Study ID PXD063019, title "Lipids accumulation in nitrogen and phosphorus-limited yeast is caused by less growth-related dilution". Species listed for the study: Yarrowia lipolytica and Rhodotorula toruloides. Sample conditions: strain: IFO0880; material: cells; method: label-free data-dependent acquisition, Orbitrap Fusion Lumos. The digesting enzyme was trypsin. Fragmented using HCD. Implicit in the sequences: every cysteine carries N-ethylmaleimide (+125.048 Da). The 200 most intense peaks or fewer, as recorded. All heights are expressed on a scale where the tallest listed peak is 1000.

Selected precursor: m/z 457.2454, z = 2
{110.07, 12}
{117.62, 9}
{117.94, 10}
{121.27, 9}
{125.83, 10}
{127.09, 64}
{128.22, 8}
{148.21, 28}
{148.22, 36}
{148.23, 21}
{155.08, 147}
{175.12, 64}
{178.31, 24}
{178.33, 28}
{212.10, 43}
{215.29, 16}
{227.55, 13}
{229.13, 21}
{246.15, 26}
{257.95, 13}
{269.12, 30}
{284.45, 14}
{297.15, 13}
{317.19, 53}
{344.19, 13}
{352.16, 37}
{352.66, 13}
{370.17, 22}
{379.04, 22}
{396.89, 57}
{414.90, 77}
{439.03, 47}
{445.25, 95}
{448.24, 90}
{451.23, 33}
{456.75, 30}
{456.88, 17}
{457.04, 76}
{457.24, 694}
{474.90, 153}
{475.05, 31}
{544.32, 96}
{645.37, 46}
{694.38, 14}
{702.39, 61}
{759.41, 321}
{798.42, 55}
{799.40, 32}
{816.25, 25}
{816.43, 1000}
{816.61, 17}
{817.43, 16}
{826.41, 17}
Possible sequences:
- PGGGTVQAAR, 0.99
Modifications: none
Monoisotopic mass: 912.4777 Da
Explained intensity: 78%
Neutral mass: 912.476 Da
Cleavage: one end was not made by the enzyme
Order not shown by the fragments: none
Annotated peaks: 127.09 a2, 155.08 b2, 175.12 y1, 212.10 b3, 229.13 y2-NH3, 246.15 y2, 269.12 b4, 317.19 y3, 352.16 b5-H2O, 370.17 b5, 445.25 y4, 448.24 precursor-H2O++, 451.23 b6-H2O, 457.24 precursor++, 544.32 y5, 645.37 y6, 702.39 y7, 759.41 y8, 798.42 y9-H2O, 799.40 y9-NH3, 816.43 y9, 817.43 y9 isotope